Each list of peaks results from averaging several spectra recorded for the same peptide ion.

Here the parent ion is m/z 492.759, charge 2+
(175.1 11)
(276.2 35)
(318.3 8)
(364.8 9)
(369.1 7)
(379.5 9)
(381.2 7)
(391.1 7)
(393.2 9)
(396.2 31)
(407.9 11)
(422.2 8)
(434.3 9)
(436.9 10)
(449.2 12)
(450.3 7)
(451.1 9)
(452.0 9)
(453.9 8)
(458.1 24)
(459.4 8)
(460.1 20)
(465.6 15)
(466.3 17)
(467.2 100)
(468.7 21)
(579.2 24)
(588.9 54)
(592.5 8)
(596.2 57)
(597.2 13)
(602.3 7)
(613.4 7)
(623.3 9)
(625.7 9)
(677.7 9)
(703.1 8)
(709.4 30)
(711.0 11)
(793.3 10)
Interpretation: Q[Gln->pyro-Glu]GLNAELTR
Estimated probability: 0.99
Molecular formula: C41H69N13O15; Cleavages seen: 5 of 8; Species: Escherichia coli; Stretches of unproven order: Q1-N4
Ions assigned:
(175.1 11) y1
(276.2 35) y2
(318.3 8) unknown
(364.8 9) unknown
(369.1 7) unknown
(379.5 9) unknown
(381.2 7) unknown
(391.1 7) unknown
(393.2 9) unknown
(396.2 31) b4
(407.9 11) unknown
(422.2 8) unknown
(434.3 9) unknown
(436.9 10) unknown
(449.2 12) b5-H2O
(450.3 7) unknown
(451.1 9) unknown
(452.0 9) unknown
(453.9 8) unknown
(458.1 24) unknown
(459.4 8) unknown
(460.1 20) unknown
(465.6 15) unknown
(466.3 17) unknown
(467.2 100) b5
(468.7 21) unknown
(579.2 24) b6-NH3
(588.9 54) unknown
(592.5 8) unknown
(596.2 57) b6
(597.2 13) b6 M+1
(602.3 7) unknown
(613.4 7) unknown
(623.3 9) unknown
(625.7 9) unknown
(677.7 9) unknown
(703.1 8) unknown
(709.4 30) b7
(711.0 11) unknown
(793.3 10) b8-NH3

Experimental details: Sample species: Escherichia coli. The fragmentation method was CID. Expect fragment mass errors of up to 0.5 m/z.